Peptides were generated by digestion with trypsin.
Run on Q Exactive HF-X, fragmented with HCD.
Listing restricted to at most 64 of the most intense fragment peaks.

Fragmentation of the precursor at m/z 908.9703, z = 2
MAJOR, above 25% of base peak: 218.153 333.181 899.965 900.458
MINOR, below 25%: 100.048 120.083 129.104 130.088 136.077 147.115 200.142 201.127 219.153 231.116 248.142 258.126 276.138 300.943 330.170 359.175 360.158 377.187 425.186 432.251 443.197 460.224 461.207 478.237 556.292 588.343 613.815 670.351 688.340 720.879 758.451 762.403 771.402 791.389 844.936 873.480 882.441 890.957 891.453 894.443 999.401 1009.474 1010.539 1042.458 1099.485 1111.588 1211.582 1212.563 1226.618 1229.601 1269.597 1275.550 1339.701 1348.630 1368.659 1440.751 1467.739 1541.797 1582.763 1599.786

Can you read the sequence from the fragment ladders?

Since the precursor at m/z 908.9703 has charge 2+, its neutral mass is 1815.926 Da.

y series, read from the C-terminus, beginning at water plus a proton (19.018):
y1 147.115: +128.097 = K
y2 218.153: +71.038 = A
y3 333.181: +115.028 = D
y4 432.251: +99.070 = V
y? 588.343: +156.092 = a gap, perhaps R, or G + V
y? 758.451: +170.108 = a gap, perhaps A + V, or G + L/I
y? 873.480: +115.029 = D
y? 1010.539: +137.059 = H
y? 1111.588: +101.049 = T
y? 1226.618: +115.030 = D
y? 1339.701: +113.083 = L/I
y? 1440.751: +101.050 = T
y? 1541.797: +101.046 = T
The gap from the last y ion to the whole peptide (MH+) is 275.14, which corresponds to a gap, perhaps F + Q, or K + M(+15.99)

With a proton (1.007) as the starting point, the b ladder from the N-terminus reads:
b2 276.138: +275.131 = a gap, perhaps F + Q, or K + M(+15.99)
b3 377.187: +101.049 = T
b4 478.237: +101.050 = T
b? 1229.601: +751.364 = a stretch of undetermined residues
b? 1599.786: +370.185 = a stretch of undetermined residues
Gap between the last b ion and the whole peptide (MH+, less water): 199.14 = a gap, perhaps A + K

So far the sequence reads <275.131>TTLDTHD<170.108><156.092>VDAK, with masses in place of the unread parts. Read L as L or I.

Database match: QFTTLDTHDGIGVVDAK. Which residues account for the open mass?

The gap of 275.131 is QF, calculated 275.127.
The gap of 170.108 is GI, calculated 170.106.
The gap of 156.092 is GV, calculated 156.090.
Calculated mass 1815.900 Da; observed 1815.926 Da.

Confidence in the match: very high
Peak identities:
- precursor-NH3++, 900.458
- y2, 218.153
- precursor-H2O++, 899.965
- y3, 333.181
- y12, 1226.618
- y4, 432.251
- y6, 588.343
- y8, 758.451
- y11, 1111.588
- y15++, 771.402
- a2, 248.142
- y1, 147.115
- b2, 276.138
- y10, 1010.539
- y9, 873.480
- y1-H2O, 129.104
- y13, 1339.701
- b13-NH3, 1368.659
- y11++, 556.292
- b15-NH3, 1582.763
- y14, 1440.751
- b3, 377.187
- y15, 1541.797
- b6-H2O, 688.340
- b15-H2O++, 791.389
- b11-NH3, 1212.563
- b4-H2O, 460.224
- y14++, 720.879
- b12-NH3, 1269.597
- b4-NH3, 461.207
- y13++, 670.351
- b9-NH3, 1042.458
- b3-NH3, 360.158
- b3-H2O, 359.175
- y2-H2O, 200.142
- b14-NH3, 1467.739
- y1-NH3, 130.088
- y16++, 844.936
- b15, 1599.786
- b11, 1229.601
- immonium F, 120.083
- b2-H2O, 258.126
- y15-H2O++, 762.403
- y2-NH3, 201.127
- b4, 478.237
- internal TLD, 330.170
- b11-H2O, 1211.582
- y12++, 613.815
- b10-NH3, 1099.485